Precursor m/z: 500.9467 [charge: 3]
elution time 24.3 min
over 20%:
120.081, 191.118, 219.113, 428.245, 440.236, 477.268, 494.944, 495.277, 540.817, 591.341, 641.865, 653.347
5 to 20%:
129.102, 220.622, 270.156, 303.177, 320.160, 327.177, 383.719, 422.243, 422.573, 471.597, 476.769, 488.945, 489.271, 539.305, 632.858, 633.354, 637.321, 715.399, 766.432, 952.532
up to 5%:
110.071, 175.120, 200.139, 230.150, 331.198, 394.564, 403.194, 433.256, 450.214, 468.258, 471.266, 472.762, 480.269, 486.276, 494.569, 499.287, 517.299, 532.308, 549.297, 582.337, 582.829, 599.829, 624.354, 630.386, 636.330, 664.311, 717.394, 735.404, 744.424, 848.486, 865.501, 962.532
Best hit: AFTTKSVLNVHQR
Conf.: secure
Monoisotopic mass: 1499.8209 Da | Intensity explained: 89% | Bonds covered: 12 of 12 | Measured neutral mass: 1499.818 Da
Marked peaks:
110.071	Imm-H
120.081	Imm-F
175.120	y1
191.118	a2
219.113	b2
220.622	y3++
230.150	TK internal
270.156	y4++
303.177	y2
320.160	b3
327.177	y5++
331.198	TTK internal
383.719	y6++
394.564	y10+++
403.194	b4-H2O
428.245	y11+++
433.256	y7++
440.236	y3
468.258	y8-NH3++
472.762	b9-H2O++
476.769	y8++
477.268	y12+++
494.944	prec-H2O+++
495.277	prec-NH3+++
532.308	y9-NH3++
539.305	y4
540.817	y9++
582.337	y10-H2O++
582.829	y10-NH3++
591.341	y10++
599.829	b11++
632.858	y11-H2O++
633.354	y11-NH3++
636.330	b6
641.865	y11++
653.347	y5
715.399	y12++
717.394	b7-H2O
735.404	b7
766.432	y6
848.486	b8
865.501	y7
952.532	y8
962.532	b9

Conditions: Recorded for this sample: run type: standard. Fragmentation by HCD. The peptides are synthetic standards.